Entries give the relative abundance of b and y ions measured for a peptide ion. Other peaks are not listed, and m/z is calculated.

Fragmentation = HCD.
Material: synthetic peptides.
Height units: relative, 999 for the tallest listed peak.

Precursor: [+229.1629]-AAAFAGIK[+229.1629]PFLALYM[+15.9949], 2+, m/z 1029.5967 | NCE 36
166.053 190 y1
301.207 460 b1
329.117 280 y2
372.244 500 b2
442.201 30 y3
443.282 559 b3
513.238 20 y4
590.350 330 b4
594.879 869 b8++
643.405 40 b9++
661.387 230 b5
716.939 509 b10++
718.409 240 b6
773.482 689 b11++
809.000 999 b12++
831.493 170 b7
865.542 450 b13++
870.443 20 y7
947.074 100 b14++
1188.750 90 b8

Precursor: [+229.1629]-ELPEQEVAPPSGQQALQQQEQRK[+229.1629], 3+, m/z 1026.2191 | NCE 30
359.213 200 b1
472.297 500 b2
698.392 100 b4
955.493 200 b6
976.529 999 y15++
1012.048 200 y16++
1054.562 200 b7
1125.599 699 b8
1303.180 300 y21++

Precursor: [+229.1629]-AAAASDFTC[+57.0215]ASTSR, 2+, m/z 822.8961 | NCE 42
175.119 539 y1
262.151 180 y2
301.207 999 b1
363.199 90 y3
372.244 779 b2
443.282 599 b3
450.231 110 y4
514.319 340 b4
521.268 120 y5
601.351 130 b5
681.298 90 y6
716.378 819 b6
782.346 60 y7
863.446 140 b7
929.415 360 y8
964.494 80 b8
1044.442 30 y9
1124.524 20 b9
1131.474 40 y10
1202.511 30 y11
1273.548 50 y12
1344.585 50 y13

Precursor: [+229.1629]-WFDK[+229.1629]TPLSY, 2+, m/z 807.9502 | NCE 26
416.250 230 b1
479.250 160 y4
518.305 100 b4++
563.318 90 b2
568.829 509 b5++
673.897 999 b7++
678.345 789 b3
717.413 759 b8++
937.556 739 y6
1035.603 70 b4
1052.583 150 y7
1136.651 220 b5
1199.651 280 y8

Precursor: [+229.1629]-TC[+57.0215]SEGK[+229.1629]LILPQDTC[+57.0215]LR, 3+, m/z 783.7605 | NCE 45
175.119 999 y1
288.203 140 y2
331.218 260 b1
448.234 80 y3
491.249 150 b2
549.281 919 y4
561.305 549 b6++
578.281 130 b3
617.847 529 b7++
664.308 90 y5
674.389 300 b8++
707.323 180 b4
730.931 90 b9++
764.345 90 b5
792.367 80 y6
889.420 430 y7
1002.504 220 y8
1115.588 100 y9
1121.603 80 b6
1228.672 90 y10

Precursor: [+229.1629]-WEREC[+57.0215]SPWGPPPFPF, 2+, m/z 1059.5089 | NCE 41
263.139 999 y2
410.207 80 y3
416.250 110 b1
507.260 40 y4
545.292 170 b2
587.779 160 b7++
604.313 529 y5
680.819 220 b8++
701.393 110 b3
709.330 779 b9++
757.856 490 b10++
806.382 150 b11++
830.436 40 b4
1077.499 50 b6
1174.551 30 b7
1360.631 60 b8
1417.652 140 b9

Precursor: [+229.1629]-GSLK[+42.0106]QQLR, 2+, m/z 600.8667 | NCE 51
175.119 859 y1
287.192 300 b1
288.203 180 y2
374.224 999 b2
416.262 70 y3
487.308 559 b3
544.320 50 y4
657.413 330 b4
714.426 50 y5
785.472 80 b5
827.510 20 y6
914.542 20 y7

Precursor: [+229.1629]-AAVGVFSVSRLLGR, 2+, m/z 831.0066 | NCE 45
175.119 300 y1
232.140 50 y2
301.207 809 b1
372.244 739 b2
471.313 999 b3
528.334 410 b4
602.356 90 b10++
627.403 340 b5
645.388 40 y12++
774.471 140 b6
861.503 150 b7
1034.611 170 y9
1047.604 40 b9
1133.679 90 y10

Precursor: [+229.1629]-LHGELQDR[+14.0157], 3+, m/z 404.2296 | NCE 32
189.135 999 y1
240.660 869 b2++
269.171 400 b3++
304.162 250 y2
333.692 539 b4++
343.254 889 b1
432.220 609 y3
480.313 200 b2
537.335 200 b3
545.304 549 y4
666.377 230 b4
674.347 130 y5
731.368 370 y6

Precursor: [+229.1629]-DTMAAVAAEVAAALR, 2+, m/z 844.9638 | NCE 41
175.119 849 y1
288.203 100 y2
345.197 839 b1
359.240 100 y3
430.277 110 y4
446.245 639 b2
501.314 120 y5
577.285 549 b3
600.383 390 y6
648.322 629 b4
719.360 999 b5
729.425 80 y7
800.462 140 y8
818.428 509 b6
871.500 310 y9
889.465 320 b7
960.502 190 b8
970.568 220 y10
1041.605 260 y11
1089.545 240 b9
1112.642 250 y12
1188.613 50 b10
1243.683 130 y13
1259.650 40 b11
1344.730 260 y14

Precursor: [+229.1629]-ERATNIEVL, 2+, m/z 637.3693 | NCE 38
132.102 50 y1
231.170 80 y2
344.203 10 b4++
359.213 10 b1
401.224 180 b5++
457.766 130 b6++
458.267 60 y8++
515.314 10 b2
522.288 999 b7++
571.822 140 b8++
801.442 40 b5
914.526 20 b6
915.526 10 y8
1043.568 90 b7

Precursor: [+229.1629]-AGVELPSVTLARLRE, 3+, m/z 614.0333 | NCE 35
148.060 30 y1
301.207 140 b1
304.162 40 y2
322.696 20 y5++
358.229 70 b2
379.238 50 y6++
417.246 80 y3
429.761 50 y7++
457.297 200 b3
479.296 40 y8++
573.347 20 y4
586.340 999 b4
627.880 350 y11++
644.384 30 y5
692.401 60 y12++
699.424 679 b5
712.427 70 b12++
741.936 50 y13++
757.468 20 y6
768.969 40 b13++
770.446 150 y14++
858.516 40 y7
883.509 90 b7
957.584 10 y8
982.577 20 b8
1044.616 10 y9
1083.625 20 b9
1141.669 50 y10